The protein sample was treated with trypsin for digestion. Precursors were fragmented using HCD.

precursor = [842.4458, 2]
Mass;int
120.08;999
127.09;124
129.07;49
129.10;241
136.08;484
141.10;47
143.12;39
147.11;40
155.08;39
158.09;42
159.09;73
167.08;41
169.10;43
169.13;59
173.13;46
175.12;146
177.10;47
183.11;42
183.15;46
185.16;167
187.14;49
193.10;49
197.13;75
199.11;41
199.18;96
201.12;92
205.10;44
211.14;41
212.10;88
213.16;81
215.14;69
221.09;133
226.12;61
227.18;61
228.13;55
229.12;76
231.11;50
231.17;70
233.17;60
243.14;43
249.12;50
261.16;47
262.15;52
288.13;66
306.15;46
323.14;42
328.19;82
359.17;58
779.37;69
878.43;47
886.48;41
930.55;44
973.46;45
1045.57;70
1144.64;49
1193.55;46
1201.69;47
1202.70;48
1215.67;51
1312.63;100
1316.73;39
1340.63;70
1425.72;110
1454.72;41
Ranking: {"YGFTAVDRPEGFLVL": 0.90}
Mods: none; Matched intensity: 44%; Bond coverage: 9 of 14; Precursor neutral mass: 1682.877 Da; Residues whose order the peaks leave open: Y1-G2, R8-G11, V14-L15
Annotation:
immonium F 120.08
immonium Y 136.08
a(2) 193.10
y(2)-H2O 213.16
b(2) 221.09
y(2) 231.17
internal GFT-H2O 288.13
internal GFT 306.15
y(8) 930.55
y(9) 1045.57
y(10) 1144.64
b(11) 1193.55
y(11) 1215.67
a(12) 1312.63
y(12) 1316.73
b(12) 1340.63